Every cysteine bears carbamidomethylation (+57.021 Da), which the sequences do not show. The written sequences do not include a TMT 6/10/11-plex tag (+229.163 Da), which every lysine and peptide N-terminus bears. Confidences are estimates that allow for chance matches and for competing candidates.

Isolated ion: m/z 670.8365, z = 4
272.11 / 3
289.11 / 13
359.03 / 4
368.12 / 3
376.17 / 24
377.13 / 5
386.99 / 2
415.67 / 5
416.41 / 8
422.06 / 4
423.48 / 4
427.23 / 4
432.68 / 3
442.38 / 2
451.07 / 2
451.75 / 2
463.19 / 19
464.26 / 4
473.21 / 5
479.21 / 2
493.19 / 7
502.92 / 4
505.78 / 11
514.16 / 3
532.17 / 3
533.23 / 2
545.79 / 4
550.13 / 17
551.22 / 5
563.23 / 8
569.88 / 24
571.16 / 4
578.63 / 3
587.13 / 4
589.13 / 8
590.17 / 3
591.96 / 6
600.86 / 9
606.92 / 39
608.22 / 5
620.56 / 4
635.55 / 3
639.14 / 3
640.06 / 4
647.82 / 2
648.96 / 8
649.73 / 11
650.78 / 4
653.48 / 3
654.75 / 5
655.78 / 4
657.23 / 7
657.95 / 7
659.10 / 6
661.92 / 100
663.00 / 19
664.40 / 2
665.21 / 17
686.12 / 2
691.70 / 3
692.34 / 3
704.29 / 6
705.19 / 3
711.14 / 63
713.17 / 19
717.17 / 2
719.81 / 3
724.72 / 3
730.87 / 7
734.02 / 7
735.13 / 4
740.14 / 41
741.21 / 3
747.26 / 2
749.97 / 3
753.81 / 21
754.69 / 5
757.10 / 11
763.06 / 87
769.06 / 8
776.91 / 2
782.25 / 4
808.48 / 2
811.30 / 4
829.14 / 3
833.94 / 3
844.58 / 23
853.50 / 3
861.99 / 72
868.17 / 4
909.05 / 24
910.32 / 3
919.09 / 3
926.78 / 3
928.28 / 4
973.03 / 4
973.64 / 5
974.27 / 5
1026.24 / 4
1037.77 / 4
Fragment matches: y_1 +K = 376.17; y_2 +S = 463.19; y_3 +S = 550.13; y_4 +G = 606.92; b_8++ = 505.78; b_9++ +Q = 569.88; b_11++ +WT = 713.17; b_12++ +V = 763.06; b_13++ +Y = 844.58; b_14++ +E = 909.05; b_12-H2O++ = 753.81; y_1 13C = 377.13; y_2 13C = 464.26; y_3 13C = 551.22
Best match: VAHSDDGVQWTVYEEQGSSK
Estimated probability: 99%
Modifications: only the fixed ones | Formula: C111[13C]8H180N28[15N]2O40 | Theoretical neutral mass: 2679.3182 Da | Explained intensity: 33% | Organism: Mus musculus

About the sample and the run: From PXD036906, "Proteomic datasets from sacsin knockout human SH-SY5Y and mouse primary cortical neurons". The material is from Mus musculus. Proteolysis: trypsin. Frag. method: CID. MS2 resolution: low (0.5 m/z tolerance).